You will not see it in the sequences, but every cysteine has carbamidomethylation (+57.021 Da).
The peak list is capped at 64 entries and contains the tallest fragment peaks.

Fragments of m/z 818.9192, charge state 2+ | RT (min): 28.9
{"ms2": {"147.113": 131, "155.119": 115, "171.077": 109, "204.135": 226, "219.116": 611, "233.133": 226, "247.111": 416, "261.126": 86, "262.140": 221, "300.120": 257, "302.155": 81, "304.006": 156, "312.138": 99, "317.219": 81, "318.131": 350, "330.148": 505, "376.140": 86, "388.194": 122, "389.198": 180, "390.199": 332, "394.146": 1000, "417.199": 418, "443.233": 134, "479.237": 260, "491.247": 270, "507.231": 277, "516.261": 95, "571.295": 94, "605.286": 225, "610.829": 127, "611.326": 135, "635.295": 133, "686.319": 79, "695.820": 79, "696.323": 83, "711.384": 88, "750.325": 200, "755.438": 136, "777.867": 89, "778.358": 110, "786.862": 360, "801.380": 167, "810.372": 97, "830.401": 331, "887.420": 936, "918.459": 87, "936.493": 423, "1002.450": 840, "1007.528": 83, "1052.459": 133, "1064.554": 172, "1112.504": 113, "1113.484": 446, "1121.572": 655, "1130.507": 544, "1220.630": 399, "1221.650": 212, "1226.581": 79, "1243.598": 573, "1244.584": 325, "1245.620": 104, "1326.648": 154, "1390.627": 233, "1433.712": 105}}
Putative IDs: {"STEVVGGAPQHEQIGK": "confident"}
Modifications: none
Elemental formula: C69H113N21O25
Matched intensity: 24%
Protein: Integrin subunit alpha 4 (ITGA4, F1MEF6)
Protein positions: 265-280
Organism: Bos taurus
Marked peaks: 1121.57 is y11, 936.49 is y8, 417.20 is b4, 1220.63 is y12, 318.13 is b3, 300.12 is b3-H2O, 204.14 is y2, 1064.55 is y10, 611.33 is y12++ 13C, 147.11 is y1, 610.83 is y12++, 171.08 is b2-H2O, 1433.71 is b14, 711.38 is y6, 1007.53 is y9, 317.22 is y3

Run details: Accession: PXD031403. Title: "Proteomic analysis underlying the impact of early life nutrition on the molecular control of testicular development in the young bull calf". The sample was taken from Bos taurus. Sample conditions: material: testes parenchyma. Protein cleavage by trypsin. Spectra were acquired by HCD fragmentation; the instrument was Q Exactive.